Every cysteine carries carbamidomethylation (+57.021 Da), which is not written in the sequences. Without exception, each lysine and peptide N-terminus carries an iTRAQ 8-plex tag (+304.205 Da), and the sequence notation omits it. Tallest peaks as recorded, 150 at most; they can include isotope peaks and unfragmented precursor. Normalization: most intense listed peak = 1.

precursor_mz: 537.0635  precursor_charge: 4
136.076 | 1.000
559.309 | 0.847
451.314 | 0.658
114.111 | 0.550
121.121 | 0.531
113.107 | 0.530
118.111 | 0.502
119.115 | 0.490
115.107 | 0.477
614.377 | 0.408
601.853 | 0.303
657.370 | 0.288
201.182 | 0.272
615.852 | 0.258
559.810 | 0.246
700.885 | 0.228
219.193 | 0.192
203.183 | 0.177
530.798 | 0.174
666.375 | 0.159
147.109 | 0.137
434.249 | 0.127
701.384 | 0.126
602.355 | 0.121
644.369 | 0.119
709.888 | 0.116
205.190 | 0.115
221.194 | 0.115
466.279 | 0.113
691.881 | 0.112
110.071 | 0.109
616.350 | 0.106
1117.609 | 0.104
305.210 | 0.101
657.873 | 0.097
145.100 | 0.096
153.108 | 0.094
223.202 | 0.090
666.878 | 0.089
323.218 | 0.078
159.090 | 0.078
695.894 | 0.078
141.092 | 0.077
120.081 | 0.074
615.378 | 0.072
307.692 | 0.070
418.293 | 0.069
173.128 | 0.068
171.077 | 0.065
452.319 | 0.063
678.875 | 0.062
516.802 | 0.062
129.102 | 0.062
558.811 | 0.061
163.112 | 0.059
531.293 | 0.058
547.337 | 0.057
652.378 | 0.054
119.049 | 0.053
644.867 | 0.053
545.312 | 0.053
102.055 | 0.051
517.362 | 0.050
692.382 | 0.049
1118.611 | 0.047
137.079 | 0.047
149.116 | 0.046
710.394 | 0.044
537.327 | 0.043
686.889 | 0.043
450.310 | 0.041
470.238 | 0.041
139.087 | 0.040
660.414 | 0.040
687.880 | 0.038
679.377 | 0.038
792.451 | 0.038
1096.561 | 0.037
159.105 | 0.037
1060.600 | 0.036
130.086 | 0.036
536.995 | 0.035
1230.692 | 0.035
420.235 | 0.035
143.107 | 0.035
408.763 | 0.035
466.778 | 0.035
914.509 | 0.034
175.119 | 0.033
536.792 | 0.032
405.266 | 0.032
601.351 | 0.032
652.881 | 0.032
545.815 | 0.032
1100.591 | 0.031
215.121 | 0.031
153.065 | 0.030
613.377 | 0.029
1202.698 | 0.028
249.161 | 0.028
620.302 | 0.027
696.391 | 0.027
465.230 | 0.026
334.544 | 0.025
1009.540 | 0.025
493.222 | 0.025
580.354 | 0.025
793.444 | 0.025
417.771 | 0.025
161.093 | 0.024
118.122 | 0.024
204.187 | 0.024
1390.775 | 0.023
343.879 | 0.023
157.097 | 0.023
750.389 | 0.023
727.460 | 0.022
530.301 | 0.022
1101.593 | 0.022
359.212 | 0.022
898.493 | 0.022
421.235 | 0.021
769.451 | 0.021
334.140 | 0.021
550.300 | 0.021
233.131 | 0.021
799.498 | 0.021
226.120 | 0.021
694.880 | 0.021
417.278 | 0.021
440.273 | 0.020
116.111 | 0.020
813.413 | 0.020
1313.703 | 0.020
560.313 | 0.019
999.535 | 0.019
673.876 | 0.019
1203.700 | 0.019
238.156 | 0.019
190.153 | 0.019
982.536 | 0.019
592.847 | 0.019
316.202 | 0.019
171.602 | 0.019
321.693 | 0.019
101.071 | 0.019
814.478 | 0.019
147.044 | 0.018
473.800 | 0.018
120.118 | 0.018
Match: ELIRDEGITSLYK
Estimated probability: 99%
Other candidates: nothing close
Modifications: only the fixed ones
Elemental formula: C82[13C]14H161N23[15N]2O29
Calculated monoisotopic mass: 2144.2302 Da
Precursor error: -2.5 ppm
Intensity explained: 65%
Cleavages seen: 12 of 12
Protein match: Mitochondrial carnitine/acylcarnitine carrier protein (SLC25A20, A0A452E3X4)
Residues: 255-267
Protein's organism: Capra hircus
Neutral mass: 2144.225 Da
Stretches of unproven order: none
Ion assignments: imm E 102.055 | tag reporter 113.107 | tag reporter 114.111 | tag reporter 115.107 | tag reporter 116.111 | tag reporter 118.111 | tag reporter 118.122 | tag reporter 119.115 | tag reporter 120.118 | tag reporter 121.121 | imm Y 136.076 | imm Y isotope 137.079 | intact tag 305.210 | y_2++ 307.692 | b_4++ 408.763 | b_1 434.249 | y_1 451.314 | y_1 isotope 452.319 | int TSLY 465.230 | b_5++ 466.279 | b_5++ isotope 466.778 | b_6++ 530.798 | b_2 547.337 | b_7-H2O++ 550.300 | b_7++ 559.309 | b_7++ isotope 559.810 | b_7++ 2nd isotope 560.313 | y_2 614.377 | y_2 isotope 615.378 | b_8++ 615.852 | b_8++ isotope 616.350 | b_9-H2O++ 657.370 | b_9-H2O++ isotope 657.873 | b_3 660.414 | b_9++ 666.375 | b_9++ isotope 666.878 | b_10-H2O++ 700.885 | b_10-H2O++ isotope 701.384 | b_10++ 709.888 | b_10++ isotope 710.394 | y_3 727.460 | b_4-NH3 799.498 | b_5-NH3 914.509 | b_6 1060.600 | b_7-NH3 1100.591 | b_7-NH3 isotope 1101.593 | b_7 1117.609 | b_7 isotope 1118.611 | a_8 1202.698 | a_8 isotope 1203.700 | b_8 1230.692

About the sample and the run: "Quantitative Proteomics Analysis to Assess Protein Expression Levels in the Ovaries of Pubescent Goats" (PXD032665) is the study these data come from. In terms of species, the sample is from Capra hircus. The sample: strain: Anhui white goat; material: ovary; itraq mix: prepubertal and pubertal ovaries. The enzyme used for digestion was trypsin. The measurements were made on Q Exactive HF.